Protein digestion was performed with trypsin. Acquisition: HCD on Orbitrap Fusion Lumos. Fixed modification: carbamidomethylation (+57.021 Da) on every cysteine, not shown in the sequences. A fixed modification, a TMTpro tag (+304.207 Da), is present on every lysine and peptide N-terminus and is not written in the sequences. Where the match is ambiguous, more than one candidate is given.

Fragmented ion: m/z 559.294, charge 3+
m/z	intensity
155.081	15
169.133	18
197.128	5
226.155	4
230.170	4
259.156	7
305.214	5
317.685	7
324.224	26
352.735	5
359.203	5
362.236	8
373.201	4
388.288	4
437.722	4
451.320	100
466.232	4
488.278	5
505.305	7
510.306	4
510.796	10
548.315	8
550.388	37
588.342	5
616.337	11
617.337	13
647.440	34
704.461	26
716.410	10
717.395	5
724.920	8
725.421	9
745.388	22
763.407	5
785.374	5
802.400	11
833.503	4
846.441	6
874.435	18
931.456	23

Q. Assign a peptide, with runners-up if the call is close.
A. GWS[+79.9663]QEGPVK (prob. 99%)

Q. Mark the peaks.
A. 451.320 y1 +K; 550.388 y2 +V; 647.440 y3 +P; 324.224 y3++; 704.461 y4 +G; 352.735 y4++; 833.503 y5 +E; 362.236 b1 +G; 548.315 b2 +W; 617.337 b3-H3PO4; 745.388 b4-H3PO4; 874.435 b5-H3PO4; 931.456 b6-H3PO4; 155.081 internal GP; 169.133 internal PV-CO; 197.128 internal PV; 305.214 intact tag

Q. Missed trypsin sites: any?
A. No site was missed.

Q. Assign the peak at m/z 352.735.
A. m/z 352.735 = y4++; the last 4 residues (GPVK), charge 2+.

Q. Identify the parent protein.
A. 182 kDa tankyrase-1-binding protein (TNKS1BP1, Q9C0C2), residues 219 to 227.